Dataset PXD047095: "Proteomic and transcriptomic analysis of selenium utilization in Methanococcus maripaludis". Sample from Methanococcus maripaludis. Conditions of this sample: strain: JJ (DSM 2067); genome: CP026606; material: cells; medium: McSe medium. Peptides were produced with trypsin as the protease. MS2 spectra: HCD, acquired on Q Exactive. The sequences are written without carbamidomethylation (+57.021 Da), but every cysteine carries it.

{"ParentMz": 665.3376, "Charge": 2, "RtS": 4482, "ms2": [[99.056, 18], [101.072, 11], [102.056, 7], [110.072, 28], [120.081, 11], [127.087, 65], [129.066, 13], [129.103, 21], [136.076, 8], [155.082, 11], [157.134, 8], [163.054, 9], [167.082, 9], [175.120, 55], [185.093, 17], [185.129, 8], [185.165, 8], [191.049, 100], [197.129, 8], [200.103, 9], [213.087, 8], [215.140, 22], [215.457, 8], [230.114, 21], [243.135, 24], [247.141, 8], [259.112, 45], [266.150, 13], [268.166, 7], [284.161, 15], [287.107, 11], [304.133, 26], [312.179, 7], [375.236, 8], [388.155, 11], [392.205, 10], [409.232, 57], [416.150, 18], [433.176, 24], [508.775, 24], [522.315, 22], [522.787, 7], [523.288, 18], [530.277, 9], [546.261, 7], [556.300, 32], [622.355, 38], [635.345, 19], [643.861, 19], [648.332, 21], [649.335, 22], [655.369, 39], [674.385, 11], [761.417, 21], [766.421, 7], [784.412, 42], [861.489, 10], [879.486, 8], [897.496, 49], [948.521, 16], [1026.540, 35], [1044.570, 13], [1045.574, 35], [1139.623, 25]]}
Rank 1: (carb)-M(ox)IELEVFPHR, 90%
Modifications: carbamylation on the N-terminus and oxidation on M1 | Precursor error: +4.5 ppm | Cleavages seen: 9 of 9 | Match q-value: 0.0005 | Neutral mass: 1328.661 Da
Matched peaks: 102.056: imm. E, 110.072: imm. H, 120.081: imm. F, 163.054: a1, 175.120: y1, 191.049: b1, 215.140: int(IE-CO), 243.135: int(IE), 304.133: b2, 312.179: y2, 392.205: y3-NH3, 409.232: y3, 433.176: b3, 546.261: b4, 556.300: y4, 655.369: y5, 784.412: y6, 879.486: y7-H2O, 897.496: y7, 1026.540: y8, 1139.623: y9